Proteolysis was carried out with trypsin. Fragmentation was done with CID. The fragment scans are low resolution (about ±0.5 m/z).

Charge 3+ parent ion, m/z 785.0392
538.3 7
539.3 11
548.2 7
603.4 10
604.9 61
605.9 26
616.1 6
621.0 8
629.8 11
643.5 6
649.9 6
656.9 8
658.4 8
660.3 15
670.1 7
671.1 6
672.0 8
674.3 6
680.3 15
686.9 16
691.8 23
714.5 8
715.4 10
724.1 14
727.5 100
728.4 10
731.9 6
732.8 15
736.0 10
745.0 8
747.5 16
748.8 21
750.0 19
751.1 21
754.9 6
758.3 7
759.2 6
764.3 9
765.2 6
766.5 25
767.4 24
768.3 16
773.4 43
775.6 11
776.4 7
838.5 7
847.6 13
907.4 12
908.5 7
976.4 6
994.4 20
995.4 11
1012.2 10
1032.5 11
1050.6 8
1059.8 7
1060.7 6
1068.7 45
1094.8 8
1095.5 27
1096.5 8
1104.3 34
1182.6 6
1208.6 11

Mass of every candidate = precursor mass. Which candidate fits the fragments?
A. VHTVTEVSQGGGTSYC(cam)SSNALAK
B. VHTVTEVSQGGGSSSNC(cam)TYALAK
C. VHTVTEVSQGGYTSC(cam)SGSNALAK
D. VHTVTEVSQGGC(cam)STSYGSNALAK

It's C: VHTVTEVSQGGYTSC(cam)SGSNALAK.

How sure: secure
Explained peaks:
mz,ion
603.4,y_6+
660.3,y_7+
747.5,y_8+
907.4,y_9+
994.4,y_10+
658.4,y_13++
686.9,y_14++
751.1,y_15++
538.3,b_5+
766.5,b_7+
680.3,b_13++
724.1,b_14++
847.6,b_16++
1012.2,b_20++
1068.7,b_21++
1104.3,b_22++
539.3,b_11-H2O++ or y_11-H2O++
629.8,y_12++ or b_12++
1095.5,y_11+ or b_11+
995.4,y_10+ isotope